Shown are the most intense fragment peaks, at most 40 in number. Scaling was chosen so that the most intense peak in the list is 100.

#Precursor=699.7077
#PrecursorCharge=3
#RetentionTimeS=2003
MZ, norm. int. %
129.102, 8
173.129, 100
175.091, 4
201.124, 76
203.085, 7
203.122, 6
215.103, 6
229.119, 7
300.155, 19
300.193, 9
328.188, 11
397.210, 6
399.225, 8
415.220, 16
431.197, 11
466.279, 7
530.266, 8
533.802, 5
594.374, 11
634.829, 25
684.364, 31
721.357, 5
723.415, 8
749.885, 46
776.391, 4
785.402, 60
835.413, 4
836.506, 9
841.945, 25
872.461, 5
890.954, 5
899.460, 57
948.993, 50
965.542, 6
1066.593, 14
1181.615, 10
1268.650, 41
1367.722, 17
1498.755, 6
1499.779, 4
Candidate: SLVDLAMVSDTELEKYRK
Confidence: 99%
Mods: none
Elemental formula: C91H153N23O31S
Calculated monoisotopic mass: 2096.0824 Da
Bond coverage: 14 of 17
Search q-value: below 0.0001
Order taken from the database: S1-L2, Y16-K18
Ion assignments:
466.28	y3
594.37	y4
723.42	y5
836.51	y6
965.54	y7
1066.59	y8
533.80	y8++
1181.62	y9
1268.65	y10
634.83	y10++
1367.72	y11
684.36	y11++
1498.76	y12
749.89	y12++
785.40	y13++
841.95	y14++
899.46	y15++
948.99	y16++
201.12	b2
300.19	b3
415.22	b4
129.10	y1-H2O
776.39	y13-H2O++
890.95	y15-NH3++
397.21	b4-H2O
173.13	a2
175.09	internal-AM-CO
203.09	internal-AM
215.10	internal-VD
229.12	internal-DL
300.16	internal-DLA
328.19	internal-LVD
399.23	internal-VDLA
431.20	internal-DLAM

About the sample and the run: The study's record names Nitratidesulfovibrio vulgaris str. Hildenborough and Methanococcus maripaludis S2. The peptides result from digestion with trypsin. The peptide ions were fragmented by HCD; the mass spectrometer was Orbitrap Exploris 480.